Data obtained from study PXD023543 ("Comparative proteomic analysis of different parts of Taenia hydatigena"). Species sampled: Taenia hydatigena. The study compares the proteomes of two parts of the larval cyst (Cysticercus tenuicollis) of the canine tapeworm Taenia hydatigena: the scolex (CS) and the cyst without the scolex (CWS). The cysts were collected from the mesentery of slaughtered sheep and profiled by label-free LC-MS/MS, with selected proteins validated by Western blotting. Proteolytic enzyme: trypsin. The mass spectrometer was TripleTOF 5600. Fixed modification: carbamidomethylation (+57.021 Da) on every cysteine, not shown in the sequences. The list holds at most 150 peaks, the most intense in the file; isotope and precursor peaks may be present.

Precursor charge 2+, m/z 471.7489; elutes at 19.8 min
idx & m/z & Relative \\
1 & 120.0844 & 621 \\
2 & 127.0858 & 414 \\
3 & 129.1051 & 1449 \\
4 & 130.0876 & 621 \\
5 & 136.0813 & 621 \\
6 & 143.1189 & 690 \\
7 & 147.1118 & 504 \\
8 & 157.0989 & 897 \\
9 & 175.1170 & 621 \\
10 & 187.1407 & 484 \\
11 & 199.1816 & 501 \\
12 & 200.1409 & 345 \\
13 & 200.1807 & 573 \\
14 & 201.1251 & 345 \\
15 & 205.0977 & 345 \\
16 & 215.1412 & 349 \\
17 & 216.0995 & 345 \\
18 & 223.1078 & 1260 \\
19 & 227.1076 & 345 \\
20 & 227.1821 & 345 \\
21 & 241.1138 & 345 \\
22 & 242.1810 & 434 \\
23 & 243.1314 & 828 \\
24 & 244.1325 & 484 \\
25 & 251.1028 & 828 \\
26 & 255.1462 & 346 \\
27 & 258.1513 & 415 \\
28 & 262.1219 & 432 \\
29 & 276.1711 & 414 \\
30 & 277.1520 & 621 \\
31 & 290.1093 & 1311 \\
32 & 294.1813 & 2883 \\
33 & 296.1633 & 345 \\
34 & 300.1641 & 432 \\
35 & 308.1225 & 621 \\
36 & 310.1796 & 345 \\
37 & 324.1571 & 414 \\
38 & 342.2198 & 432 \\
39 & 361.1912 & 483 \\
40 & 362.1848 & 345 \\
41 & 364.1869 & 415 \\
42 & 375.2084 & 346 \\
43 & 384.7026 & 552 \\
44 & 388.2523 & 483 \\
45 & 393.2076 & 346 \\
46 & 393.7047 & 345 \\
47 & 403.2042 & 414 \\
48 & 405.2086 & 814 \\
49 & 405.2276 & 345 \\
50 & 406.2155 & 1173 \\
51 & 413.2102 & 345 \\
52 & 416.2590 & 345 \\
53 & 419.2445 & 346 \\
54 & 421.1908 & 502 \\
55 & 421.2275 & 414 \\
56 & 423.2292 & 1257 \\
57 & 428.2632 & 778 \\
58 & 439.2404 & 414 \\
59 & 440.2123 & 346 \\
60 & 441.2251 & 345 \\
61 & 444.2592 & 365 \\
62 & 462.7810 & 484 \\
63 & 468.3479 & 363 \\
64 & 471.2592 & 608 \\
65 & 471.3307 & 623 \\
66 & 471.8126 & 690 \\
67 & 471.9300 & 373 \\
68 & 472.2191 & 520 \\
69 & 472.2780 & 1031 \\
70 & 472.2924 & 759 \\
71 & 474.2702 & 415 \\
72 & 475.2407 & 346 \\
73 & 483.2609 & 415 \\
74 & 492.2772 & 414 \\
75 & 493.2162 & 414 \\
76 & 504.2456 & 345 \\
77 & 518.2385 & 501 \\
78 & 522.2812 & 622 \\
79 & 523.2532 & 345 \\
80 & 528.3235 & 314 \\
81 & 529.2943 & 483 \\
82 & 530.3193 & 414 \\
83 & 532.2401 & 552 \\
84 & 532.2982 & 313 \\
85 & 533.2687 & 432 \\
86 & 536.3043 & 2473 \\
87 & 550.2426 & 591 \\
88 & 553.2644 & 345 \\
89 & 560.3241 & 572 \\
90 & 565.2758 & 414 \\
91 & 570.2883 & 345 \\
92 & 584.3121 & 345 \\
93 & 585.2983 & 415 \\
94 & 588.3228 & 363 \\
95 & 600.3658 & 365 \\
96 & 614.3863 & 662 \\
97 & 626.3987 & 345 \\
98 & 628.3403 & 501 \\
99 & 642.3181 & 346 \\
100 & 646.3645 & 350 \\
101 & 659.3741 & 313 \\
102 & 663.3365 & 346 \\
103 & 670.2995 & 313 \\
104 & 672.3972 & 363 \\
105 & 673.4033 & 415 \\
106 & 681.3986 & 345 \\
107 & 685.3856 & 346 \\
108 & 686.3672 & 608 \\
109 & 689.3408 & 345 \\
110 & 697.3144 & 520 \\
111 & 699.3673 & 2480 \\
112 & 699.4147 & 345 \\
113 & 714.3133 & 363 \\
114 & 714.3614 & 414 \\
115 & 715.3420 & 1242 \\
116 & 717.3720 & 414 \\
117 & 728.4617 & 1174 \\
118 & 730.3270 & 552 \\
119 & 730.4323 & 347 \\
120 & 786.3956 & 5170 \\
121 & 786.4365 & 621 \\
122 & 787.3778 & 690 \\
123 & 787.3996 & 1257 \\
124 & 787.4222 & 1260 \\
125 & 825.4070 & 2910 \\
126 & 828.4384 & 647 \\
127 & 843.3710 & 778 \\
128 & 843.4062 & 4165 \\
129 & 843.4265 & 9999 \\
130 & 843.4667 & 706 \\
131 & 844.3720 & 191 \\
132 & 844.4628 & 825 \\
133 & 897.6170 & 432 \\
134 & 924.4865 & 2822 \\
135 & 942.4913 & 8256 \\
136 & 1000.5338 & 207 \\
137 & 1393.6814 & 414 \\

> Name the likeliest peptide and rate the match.
VGSYLEFK (confidence 99%)

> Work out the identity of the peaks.
| m/z | ion |
|---|---|
| 130.09 | y1-NH3 |
| 147.11 | y1 |
| 157.10 | b2 |
| 276.17 | y2-H2O |
| 277.15 | y2-NH3 |
| 294.18 | y2 |
| 308.12 | GSY internal |
| 364.19 | SYL internal |
| 384.70 | y6-H2O++ |
| 405.21 | y3-H2O |
| 413.21 | y7-H2O++ |
| 423.23 | y3 |
| 536.30 | y4 |
| 553.26 | YLEF internal |
| 699.37 | y5 |
| 786.40 | y6 |
| 787.40 | y6 13C |
| 825.41 | y7-H2O |
| 843.43 | y7 |
| 942.49 | p |

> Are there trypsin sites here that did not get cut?
The peptide contains none.

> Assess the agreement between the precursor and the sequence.
The computed m/z is 471.7502; the error is therefore -2.7 ppm.